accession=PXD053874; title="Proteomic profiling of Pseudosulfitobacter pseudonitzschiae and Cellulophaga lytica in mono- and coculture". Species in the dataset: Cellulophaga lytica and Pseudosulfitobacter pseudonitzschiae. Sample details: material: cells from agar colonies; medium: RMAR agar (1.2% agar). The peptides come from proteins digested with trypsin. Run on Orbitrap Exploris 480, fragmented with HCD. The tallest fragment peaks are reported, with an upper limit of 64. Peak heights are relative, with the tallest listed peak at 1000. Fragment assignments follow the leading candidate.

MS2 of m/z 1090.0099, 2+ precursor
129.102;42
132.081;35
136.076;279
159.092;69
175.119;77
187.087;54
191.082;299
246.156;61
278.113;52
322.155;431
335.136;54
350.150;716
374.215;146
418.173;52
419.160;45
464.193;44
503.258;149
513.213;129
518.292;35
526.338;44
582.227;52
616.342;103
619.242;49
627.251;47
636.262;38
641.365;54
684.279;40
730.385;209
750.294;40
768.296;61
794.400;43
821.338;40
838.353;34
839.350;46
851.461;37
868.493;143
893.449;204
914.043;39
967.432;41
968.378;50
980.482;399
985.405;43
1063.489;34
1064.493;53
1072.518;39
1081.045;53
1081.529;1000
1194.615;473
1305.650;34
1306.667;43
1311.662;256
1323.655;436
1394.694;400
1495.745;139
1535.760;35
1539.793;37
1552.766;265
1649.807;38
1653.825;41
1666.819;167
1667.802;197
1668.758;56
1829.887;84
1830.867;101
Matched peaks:
175.119: y1 +R
246.156: y2 +A
374.215: y3 +Q
503.258: y4 +E
616.342: y5 +L
730.385: y6 +N
893.449: y7 +Y
980.482: y8 +S
1081.529: y9 +T
1194.615: y10 +I
1323.655: y11 +E
1394.694: y12 +A
1495.745: y13 +T
1552.766: y14 +G
1666.819: y15 +N
350.150: b2 +YW
513.213: b3 +Y
627.251: b4 +N
684.279: b5 +G
985.405: b8 +TAE
1064.493: y9-NH3
1305.650: y11-H2O
768.296: b6-NH3
838.353: b7-H2O
968.378: b8-NH3
322.155: a2
278.113: internal YN
335.136: internal YNG
464.193: internal WYN
136.076: Imm-Y
159.092: Imm-W
Rank 1: YWYNGTAEITSYNLEQAR (confidence 0.99)
Modified residues: none; Molecular formula: C98H139N25O32; Monoisotopic mass: 2178.0018 Da; Precursor error: +1.6 ppm; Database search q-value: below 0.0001; Taxon: Cellulophaga lytica; Order not fixed by the main ion series: Y1-W2